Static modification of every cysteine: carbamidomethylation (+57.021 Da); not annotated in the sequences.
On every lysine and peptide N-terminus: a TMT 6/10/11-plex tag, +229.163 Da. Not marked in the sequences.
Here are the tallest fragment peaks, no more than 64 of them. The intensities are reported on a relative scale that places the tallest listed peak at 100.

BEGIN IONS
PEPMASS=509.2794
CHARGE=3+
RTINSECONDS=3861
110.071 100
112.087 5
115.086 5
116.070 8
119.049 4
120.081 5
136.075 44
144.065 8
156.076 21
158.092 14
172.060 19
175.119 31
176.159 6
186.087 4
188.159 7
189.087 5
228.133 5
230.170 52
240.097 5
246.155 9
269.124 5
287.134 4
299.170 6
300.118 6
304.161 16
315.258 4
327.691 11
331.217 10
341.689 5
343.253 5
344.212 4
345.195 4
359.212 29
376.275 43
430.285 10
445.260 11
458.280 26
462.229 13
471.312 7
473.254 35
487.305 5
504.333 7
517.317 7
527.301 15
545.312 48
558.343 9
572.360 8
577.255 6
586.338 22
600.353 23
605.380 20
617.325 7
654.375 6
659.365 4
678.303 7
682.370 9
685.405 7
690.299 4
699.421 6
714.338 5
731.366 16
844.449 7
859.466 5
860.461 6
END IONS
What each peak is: y(1) +R 175.119, y(2) +E 304.161, y(5) +ALE 617.325, y(6) +N 731.366, y(7) +L 844.449, b(1) +E 359.212, b(2) +V 458.280, b(3) +S 545.312, b(4) +H 682.370, b(4)^2+ 341.689, y(1)-NH3 158.092, y(2)-NH3 287.134, y(6)-NH3 714.338, b(3)-H2O 527.301, a(1) 331.217, a(2) 430.285, a(3) 517.317, a(4) 654.375, int. NA 186.087, int. LN 228.133, int. LNA 299.170, imm. H 110.071, imm. R-NH3 112.087, cleaved tag 230.170
Potential peptides:
1. EVSHLNALEER - 99%
Elemental formula: C62[13C]4H109N18[15N]O22
Monoisotopic mass: 1524.8099 Da
Precursor mass error: +4.2 ppm
Share of listed intensity explained: 50%
Bonds covered: 8 of 10
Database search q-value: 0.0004
Source protein: DNA polymerase delta catalytic subunit (POLD1, P28340)
Location: 1040-1050

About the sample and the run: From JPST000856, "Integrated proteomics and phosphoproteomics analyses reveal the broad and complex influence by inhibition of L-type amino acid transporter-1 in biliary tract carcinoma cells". The sample under study is from Homo sapiens. Experimental condition: strain: KKU-213; material: biliary tract cancer cells; extract: whole proteome. Enzymatic digestion was performed using trypsin. Run on Q Exactive.